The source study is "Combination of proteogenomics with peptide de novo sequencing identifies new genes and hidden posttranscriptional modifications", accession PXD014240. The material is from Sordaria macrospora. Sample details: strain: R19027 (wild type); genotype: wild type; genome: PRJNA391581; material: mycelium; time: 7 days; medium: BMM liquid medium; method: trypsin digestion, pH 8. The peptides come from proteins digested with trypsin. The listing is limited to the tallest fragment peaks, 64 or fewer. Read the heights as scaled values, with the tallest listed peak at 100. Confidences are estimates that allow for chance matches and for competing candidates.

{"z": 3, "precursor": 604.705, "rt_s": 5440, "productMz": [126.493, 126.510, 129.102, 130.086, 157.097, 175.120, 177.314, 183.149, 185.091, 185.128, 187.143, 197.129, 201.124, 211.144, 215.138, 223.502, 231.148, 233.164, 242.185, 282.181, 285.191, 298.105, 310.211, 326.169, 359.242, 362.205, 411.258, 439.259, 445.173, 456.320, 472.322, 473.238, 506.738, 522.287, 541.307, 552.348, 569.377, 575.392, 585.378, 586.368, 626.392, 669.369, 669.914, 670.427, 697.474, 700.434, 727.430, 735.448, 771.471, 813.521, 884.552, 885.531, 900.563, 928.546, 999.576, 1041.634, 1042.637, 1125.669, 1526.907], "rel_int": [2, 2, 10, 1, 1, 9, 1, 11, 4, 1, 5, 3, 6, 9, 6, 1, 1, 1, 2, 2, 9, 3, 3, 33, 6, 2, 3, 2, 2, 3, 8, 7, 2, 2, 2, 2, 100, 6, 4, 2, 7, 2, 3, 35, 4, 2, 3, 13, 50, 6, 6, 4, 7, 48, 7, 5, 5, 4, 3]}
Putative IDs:
  KLTLFPLDITTPLALR [0.99]
Calculated monoisotopic mass: 1811.0921 Da | Share of listed intensity explained: 83% | Bond coverage: 12 of 15 | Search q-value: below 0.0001
Labelled peaks: 175.120 -> y1; 183.149 -> internal-PL-CO; 185.128 -> internal-LA; 187.143 -> internal-LT-CO; 197.129 -> internal-LT-H2O; 211.144 -> internal-PL; 215.138 -> internal-LT; 242.185 -> b2; 282.181 -> internal-PLA; 285.191 -> y5++; 326.169 -> internal-PLD; 359.242 -> y3; 362.205 -> internal-TLF; 456.320 -> b4; 472.322 -> y4; 473.238 -> internal-FPLD; 552.348 -> y5-NH3; 569.377 -> y5; 585.378 -> b5-H2O; 586.368 -> b5-NH3; 670.427 -> y6; 700.434 -> b6; 727.430 -> b13++; 735.448 -> y13++; 771.471 -> y7; 813.521 -> b7; 884.552 -> y8; 928.546 -> b8; 999.576 -> y9; 1041.634 -> b9; 1042.637 -> b9 M+1; 1125.669 -> b10-NH3